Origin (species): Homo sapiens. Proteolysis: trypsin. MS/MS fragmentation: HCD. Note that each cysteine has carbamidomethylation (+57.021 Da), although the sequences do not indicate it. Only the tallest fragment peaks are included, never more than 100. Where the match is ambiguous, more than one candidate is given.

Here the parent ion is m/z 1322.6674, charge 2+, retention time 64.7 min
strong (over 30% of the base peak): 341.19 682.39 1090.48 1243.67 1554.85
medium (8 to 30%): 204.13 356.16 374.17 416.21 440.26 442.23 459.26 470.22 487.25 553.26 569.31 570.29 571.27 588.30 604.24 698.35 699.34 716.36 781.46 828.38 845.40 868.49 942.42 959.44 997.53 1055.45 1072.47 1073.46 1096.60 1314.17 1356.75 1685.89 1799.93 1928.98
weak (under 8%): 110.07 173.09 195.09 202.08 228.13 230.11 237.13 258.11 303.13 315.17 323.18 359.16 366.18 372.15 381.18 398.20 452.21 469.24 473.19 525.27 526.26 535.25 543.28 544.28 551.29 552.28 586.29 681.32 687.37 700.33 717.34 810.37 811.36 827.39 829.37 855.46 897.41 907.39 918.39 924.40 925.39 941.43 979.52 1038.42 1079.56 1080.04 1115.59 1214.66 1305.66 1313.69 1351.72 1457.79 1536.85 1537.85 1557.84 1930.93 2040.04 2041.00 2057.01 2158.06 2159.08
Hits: {"ATSNLTQENMPTLFVESVLEVHGK": "firm, 99%"}
Calculated mass: 2643.3214 Da; Precursor mass error: -0.4 ppm; Protein match: Cullin-2 (CUL2, Q13617); Position in protein: 326-349
Annotated peaks:
| m/z | ion |
|---|---|
| 110.07 | Imm-H |
| 173.09 | b(2) |
| 195.09 | int. HG |
| 202.08 | int. SN |
| 204.13 | y(2) |
| 228.13 | int. NL |
| 230.11 | int. TQ |
| 237.13 | int. VH |
| 258.11 | int. QE |
| 303.13 | int. TSN |
| 315.17 | int. SNL |
| 323.18 | y(3)-H2O |
| 341.19 | y(3) |
| 356.16 | b(4)-H2O |
| 359.16 | int. TQE |
| 366.18 | int. EVH |
| 372.15 | int. QEN |
| 374.17 | b(4) |
| 416.21 | int. TSNL |
| 440.26 | y(4) |
| 459.26 | a(5) |
| 469.24 | b(5)-H2O |
| 470.22 | b(5)-NH3 |
| 473.19 | int. TQEN |
| 487.25 | b(5) |
| 551.29 | y(5)-H2O |
| 552.28 | y(5)-NH3 |
| 569.31 | y(5) |
| 570.29 | b(6)-H2O |
| 571.27 | b(6)-NH3 |
| 588.30 | b(6) |
| 682.39 | y(6) |
| 687.37 | int. PTLFVE |
| 698.35 | b(7)-H2O |
| 716.36 | b(7) |
| 781.46 | y(7) |
| 827.39 | b(8)-H2O |
| 828.38 | b(8)-NH3 |
| 845.40 | b(8) |
| 868.49 | y(8) |
| 941.43 | b(9)-H2O |
| 942.42 | b(9)-NH3 |
| 959.44 | b(9) |
| 979.52 | y(9)-H2O |
| 997.53 | y(9) |
| 1072.47 | b(10)-H2O |
| 1073.46 | b(10)-NH3 |
| 1090.48 | b(10) |
| 1096.60 | y(10) |
| 1243.67 | y(11) |
| 1356.75 | y(12) |
| 1457.79 | y(13) |
| 1536.85 | y(14)-H2O |
| 1537.85 | y(14)-H2O isotope |
| 1554.85 | y(14) |
| 1685.89 | y(15) |
| 1799.93 | y(16) |
| 1928.98 | y(17) |
| 2158.06 | y(19) |
| 2159.08 | y(19) isotope |